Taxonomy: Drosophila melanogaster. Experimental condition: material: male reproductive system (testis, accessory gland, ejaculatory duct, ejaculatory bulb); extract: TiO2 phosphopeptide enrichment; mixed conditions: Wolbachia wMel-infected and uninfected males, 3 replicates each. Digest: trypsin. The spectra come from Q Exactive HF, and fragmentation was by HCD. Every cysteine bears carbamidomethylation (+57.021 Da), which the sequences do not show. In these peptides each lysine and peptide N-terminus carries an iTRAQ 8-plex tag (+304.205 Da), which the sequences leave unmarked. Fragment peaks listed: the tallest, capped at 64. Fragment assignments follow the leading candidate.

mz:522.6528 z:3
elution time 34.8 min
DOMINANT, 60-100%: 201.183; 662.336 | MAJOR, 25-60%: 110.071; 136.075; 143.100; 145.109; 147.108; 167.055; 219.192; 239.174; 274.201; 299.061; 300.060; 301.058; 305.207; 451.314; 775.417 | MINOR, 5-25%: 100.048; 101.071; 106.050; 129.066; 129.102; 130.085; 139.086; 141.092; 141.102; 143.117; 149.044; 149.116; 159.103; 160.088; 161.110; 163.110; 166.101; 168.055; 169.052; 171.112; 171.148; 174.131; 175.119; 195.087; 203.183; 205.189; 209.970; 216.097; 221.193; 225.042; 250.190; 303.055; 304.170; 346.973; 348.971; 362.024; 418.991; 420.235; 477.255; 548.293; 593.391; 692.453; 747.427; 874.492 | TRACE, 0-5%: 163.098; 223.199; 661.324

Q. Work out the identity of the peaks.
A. 305.21 whole tag; 420.24 b1; 451.31 y1; 477.26 b2; 548.29 b3; 593.39 y3; 662.34 b4; 692.45 y4; 747.43 a5; 775.42 b5; 874.49 b6

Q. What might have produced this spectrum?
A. DGANIVVAAK, probability 99%

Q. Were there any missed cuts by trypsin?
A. Count: 0.

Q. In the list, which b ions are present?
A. b1, b2, b3, b4, b5 and b6.

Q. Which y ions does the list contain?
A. y1, y3 and y4.

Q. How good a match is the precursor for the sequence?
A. -2.1 ppm, based on a calculated m/z of 522.6539.